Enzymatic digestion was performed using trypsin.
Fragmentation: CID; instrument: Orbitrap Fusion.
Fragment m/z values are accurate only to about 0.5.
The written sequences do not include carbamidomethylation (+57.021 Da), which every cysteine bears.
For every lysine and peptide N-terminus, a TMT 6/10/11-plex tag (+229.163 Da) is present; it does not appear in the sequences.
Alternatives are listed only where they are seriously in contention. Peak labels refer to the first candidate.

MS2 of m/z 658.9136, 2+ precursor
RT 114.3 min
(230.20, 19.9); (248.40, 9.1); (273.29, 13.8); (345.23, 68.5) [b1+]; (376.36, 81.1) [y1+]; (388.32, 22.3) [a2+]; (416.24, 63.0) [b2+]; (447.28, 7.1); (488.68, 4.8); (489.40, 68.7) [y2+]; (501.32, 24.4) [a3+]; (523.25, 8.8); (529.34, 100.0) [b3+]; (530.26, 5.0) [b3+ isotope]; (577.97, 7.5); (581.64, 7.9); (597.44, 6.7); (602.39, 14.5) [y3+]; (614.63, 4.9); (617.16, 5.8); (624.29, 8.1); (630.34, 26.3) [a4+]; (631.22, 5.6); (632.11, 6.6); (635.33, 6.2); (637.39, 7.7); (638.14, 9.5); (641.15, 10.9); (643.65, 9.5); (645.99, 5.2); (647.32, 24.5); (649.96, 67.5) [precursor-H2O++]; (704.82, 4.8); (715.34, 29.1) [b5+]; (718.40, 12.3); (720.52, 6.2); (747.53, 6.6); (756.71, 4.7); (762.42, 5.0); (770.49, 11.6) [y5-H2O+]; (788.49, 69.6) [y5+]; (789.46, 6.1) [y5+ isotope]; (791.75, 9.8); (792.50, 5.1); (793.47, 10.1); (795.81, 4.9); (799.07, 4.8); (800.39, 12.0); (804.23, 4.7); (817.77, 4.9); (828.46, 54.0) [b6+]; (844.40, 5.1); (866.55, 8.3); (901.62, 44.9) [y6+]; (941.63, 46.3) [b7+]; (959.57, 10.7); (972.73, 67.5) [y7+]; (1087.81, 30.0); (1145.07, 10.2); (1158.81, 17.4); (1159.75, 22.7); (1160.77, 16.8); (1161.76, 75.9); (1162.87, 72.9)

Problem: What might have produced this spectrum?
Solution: DALEGLLK
Certainty: 99%

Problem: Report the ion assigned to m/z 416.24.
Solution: The ion at m/z 416.24 is b2+, corresponding to the first 2 residues (DA), charge 1+.

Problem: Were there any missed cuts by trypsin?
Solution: Count: 0.

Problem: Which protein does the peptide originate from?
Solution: Uncharacterized protein (PAPYR_6607, A0ABQ8UET5), residues 253 to 260.